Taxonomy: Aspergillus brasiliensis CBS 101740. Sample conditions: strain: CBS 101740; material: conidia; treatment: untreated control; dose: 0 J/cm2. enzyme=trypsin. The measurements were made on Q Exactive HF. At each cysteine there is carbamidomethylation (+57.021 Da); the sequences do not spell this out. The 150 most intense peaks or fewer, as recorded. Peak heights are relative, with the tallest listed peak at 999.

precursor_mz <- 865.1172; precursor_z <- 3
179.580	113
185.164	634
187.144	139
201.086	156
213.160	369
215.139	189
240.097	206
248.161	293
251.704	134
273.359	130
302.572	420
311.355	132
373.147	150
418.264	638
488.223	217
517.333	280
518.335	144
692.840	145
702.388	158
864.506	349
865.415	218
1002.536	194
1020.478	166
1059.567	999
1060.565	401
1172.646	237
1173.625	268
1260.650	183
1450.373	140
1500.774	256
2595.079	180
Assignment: LVSTMAVDYLAEQIGDQELVGLTK [highly likely, 90%]
Modified residues: none
Formula: C114H189N27O39S
Calculated monoisotopic mass: 2592.3357 Da
Mass error: -2.3 ppm
Explained intensity: 62%
Backbone bonds with an ion: 9 of 23
Species: Aspergillus brasiliensis
Neutral mass: 2592.330 Da
Order taken from the database: L1-V2, S3-V7, D8-L10, A11-Q13, D16-L19, G21-L22, T23-K24
Peak identities:
185.164	a2
187.144	internal LT-CO
201.086	internal AE
213.160	b2
215.139	internal LT
248.161	y2
418.264	y4
517.333	y5
518.335	y5 iso1
702.388	b7
1002.536	y9
1059.567	y10
1060.565	y10 iso1
1172.646	y11
1500.774	y14